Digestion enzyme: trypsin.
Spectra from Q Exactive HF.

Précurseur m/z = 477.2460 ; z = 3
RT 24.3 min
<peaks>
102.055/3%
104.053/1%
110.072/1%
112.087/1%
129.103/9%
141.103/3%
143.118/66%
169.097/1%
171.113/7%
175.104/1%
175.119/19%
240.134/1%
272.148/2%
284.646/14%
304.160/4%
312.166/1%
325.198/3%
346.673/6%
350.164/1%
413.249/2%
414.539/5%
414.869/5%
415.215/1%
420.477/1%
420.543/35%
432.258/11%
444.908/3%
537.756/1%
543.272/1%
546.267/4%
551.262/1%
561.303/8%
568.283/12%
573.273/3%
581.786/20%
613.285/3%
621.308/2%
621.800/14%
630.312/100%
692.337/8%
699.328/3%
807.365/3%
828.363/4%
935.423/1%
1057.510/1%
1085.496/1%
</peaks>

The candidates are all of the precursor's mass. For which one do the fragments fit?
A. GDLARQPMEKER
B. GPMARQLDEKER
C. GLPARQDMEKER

The answer is C, GLPARQDMEKER. Number of matched b and y ions: 6 for A, 4 for B and 12 for C.

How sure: confident, 99%
Labelled peaks: 630.312 (y10++), 143.118 (a2), 420.543 (y10+++), 581.786 (y9++), 175.119 (y1), 621.800 (y10-NH3++), 568.283 (internal-PARQD), 432.258 (y3), 692.337 (y5), 561.303 (y4), 171.113 (b2), 346.673 (y5++), 304.160 (y2), 546.267 (y8++), 699.328 (internal-PARQDM), 573.273 (y9-NH3++), 807.365 (y6), 325.198 (internal-PAR), 141.103 (internal-PA-CO), 102.055 (E immonium), 621.308 (y10-H2O++), 272.148 (y4-H2O++), 935.423 (y7), 169.097 (internal-PA), 104.053 (M immonium), 112.087 (R-NH3 immonium), 537.756 (y8-NH3++)